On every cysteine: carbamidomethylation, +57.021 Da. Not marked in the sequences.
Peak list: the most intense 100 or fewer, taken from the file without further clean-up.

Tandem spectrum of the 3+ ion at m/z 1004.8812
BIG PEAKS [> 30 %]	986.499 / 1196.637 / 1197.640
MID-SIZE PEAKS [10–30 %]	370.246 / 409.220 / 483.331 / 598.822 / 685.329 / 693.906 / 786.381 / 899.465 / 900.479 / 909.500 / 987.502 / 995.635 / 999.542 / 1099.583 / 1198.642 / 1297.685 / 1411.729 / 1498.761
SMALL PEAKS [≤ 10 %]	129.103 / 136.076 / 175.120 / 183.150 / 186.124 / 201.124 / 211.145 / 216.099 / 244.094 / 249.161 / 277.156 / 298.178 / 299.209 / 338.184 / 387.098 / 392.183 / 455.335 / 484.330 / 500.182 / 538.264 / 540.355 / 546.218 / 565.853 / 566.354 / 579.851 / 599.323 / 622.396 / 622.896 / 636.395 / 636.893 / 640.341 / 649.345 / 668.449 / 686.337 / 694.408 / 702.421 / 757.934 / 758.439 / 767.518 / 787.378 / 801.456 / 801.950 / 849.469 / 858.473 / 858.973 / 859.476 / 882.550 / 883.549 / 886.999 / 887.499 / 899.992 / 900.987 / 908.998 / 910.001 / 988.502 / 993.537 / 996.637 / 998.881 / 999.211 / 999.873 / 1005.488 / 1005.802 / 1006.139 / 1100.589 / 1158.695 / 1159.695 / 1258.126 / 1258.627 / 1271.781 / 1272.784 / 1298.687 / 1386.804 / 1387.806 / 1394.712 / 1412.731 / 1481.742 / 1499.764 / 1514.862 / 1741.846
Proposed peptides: {"KGIALGKVDIYLDQSNTPLSLTFEAYR": "99%"}
Theoretical neutral mass: 3011.5968 Da; Share of listed intensity explained: 89%; Backbone bonds with an ion: 25 of 26; Protein: Pleckstrin homology domain-containing family G member 5 (PLEKHG5, O94827); Protein positions: 111-137
Marked peaks: 136.076 Imm-Y | 175.120 y1 | 183.150 PL-CO internal | 186.124 b2 | 201.124 LS internal | 211.145 PL internal | 216.099 QS internal | 244.094 DQ internal | 249.161 IY-CO internal | 277.156 IY internal | 298.178 PLS internal | 299.209 b3 | 338.184 y2 | 370.246 b4 | 392.183 DIY internal | 409.220 y3 | 455.335 a5 | 483.331 b5 | 538.264 y4 | 540.355 b6 | 579.851 b11++ | 598.822 y10++ | 599.323 y10++ iso1 | 636.395 b12++ | 636.893 b12++ iso1 | 640.341 y11-H2O++ | 649.345 y11++ | 668.449 b7 | 685.329 y5 | 686.337 y5 iso1 | 693.906 b13++ | 694.408 b13++ iso1 | 757.934 b14++ | 758.439 b14++ iso1 | 767.518 b8 | 786.381 y6 | 787.378 y6 iso1 | 801.456 b15++ | 849.469 b16-H2O++ | 858.473 b16++ | 858.973 b16++ iso1 | 859.476 b16++ iso2 | 882.550 b9 | 883.549 b9 iso1 | 899.465 y7 | 899.992 b17-H2O++ | 900.479 b17-NH3++ | 900.987 b17-NH3++ iso1 | 908.998 b17++ | 909.500 b17++ iso1 | 910.001 b17++ iso2 | 986.499 y8 | 987.502 y8 iso1 | 988.502 y8 iso2 | 995.635 b10 | 996.637 b10 iso1 | 998.881 precursor-H2O+++ | 999.211 precursor-NH3+++ | 999.542 precursor-NH3+++ iso1 | 999.873 precursor-NH3+++ iso2 | 1099.583 y9 | 1100.589 y9 iso1 | 1158.695 b11 | 1159.695 b11 iso1 | 1196.637 y10 | 1197.640 y10 iso1 | 1198.642 y10 iso2 | 1271.781 b12 | 1272.784 b12 iso1 | 1297.685 y11 | 1298.687 y11 iso1 | 1386.804 b13 | 1387.806 b13 iso1 | 1394.712 y12-NH3 | 1411.729 y12 | 1412.731 y12 iso1 | 1481.742 y13-NH3 | 1498.761 y13 | 1499.764 y13 iso1 | 1514.862 b14 | 1741.846 y15

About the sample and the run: Sample from Homo sapiens. Proteolytic enzyme: trypsin. The technique used to fragment the peptides was HCD.